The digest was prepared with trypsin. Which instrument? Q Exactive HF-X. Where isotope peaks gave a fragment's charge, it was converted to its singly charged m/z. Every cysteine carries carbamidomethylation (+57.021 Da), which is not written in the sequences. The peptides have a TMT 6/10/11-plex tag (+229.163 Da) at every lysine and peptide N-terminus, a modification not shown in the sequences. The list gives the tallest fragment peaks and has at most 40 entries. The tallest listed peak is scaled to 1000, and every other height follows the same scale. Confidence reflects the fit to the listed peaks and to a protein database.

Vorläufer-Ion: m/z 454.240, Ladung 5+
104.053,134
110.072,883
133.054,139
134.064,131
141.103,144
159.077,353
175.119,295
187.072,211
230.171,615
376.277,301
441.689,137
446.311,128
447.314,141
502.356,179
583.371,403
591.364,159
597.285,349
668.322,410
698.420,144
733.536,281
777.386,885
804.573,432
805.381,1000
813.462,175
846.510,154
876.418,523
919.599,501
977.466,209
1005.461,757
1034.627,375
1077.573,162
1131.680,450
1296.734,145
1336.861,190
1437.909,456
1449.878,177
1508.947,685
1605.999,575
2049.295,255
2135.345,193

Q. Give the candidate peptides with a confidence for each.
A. HDDAHAEMPDDAKK
Confidence: 99%

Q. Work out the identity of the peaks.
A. 376.277 y(1); 733.536 y(2); 804.573 y(3); 919.599 y(4); 1034.627 y(5); 1131.680 y(6); 597.285 b(3); 668.322 b(4); 805.381 b(5); 876.418 b(6); 1005.461 b(7); 777.386 a(5); 977.466 a(7); 159.077 internal DA-CO; 187.072 internal DA; 104.053 imm. M; 110.072 imm. H; 230.171 intact tag